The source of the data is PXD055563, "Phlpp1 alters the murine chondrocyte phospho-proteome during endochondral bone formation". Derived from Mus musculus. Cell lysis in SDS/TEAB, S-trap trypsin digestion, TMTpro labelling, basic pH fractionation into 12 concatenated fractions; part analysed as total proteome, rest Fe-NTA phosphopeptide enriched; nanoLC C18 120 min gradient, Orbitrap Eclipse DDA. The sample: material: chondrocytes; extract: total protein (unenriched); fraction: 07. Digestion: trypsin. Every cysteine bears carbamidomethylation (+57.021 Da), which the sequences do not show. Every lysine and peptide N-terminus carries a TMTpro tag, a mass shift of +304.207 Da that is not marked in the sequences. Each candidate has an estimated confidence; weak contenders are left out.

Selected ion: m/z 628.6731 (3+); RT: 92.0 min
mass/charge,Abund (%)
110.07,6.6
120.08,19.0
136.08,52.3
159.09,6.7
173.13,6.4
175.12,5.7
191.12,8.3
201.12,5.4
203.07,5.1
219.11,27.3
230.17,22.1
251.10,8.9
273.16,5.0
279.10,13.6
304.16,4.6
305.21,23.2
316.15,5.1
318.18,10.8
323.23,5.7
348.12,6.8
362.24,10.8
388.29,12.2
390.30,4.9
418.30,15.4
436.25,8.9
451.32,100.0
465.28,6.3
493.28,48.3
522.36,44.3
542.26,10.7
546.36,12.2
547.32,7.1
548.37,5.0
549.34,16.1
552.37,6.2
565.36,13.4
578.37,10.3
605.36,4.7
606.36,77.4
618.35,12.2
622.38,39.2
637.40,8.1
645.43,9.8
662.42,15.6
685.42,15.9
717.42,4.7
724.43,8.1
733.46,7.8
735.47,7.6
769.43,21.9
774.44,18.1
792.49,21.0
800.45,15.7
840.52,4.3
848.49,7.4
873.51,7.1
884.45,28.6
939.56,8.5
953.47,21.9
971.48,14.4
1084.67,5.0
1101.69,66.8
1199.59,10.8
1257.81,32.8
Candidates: {"GMIYDSLDYAK": 0.99}
Modifications: only the fixed ones; Theoretical neutral mass: 1882.9996 Da; Matched intensity: 51%; Organism: Mus musculus; Specificity: one end was not made by the enzyme; Residues the ladder does not order: none
Peak labels: 136.08 is imm(Y); 173.13 is internal-SL-CO; 201.12 is internal-SL; 203.07 is internal-DS; 251.10 is internal-YD-CO; 279.10 is internal-YD; 305.21 is tag ion; 316.15 is internal-DSL; 362.24 is b1; 451.32 is y1; 465.28 is a2; 493.28 is b2; 522.36 is y2; 578.37 is a3; 606.36 is b3; 685.42 is y3; 769.43 is b4; 800.45 is y4; 884.45 is b5; 953.47 is b6-H2O; 971.48 is b6; 1199.59 is b8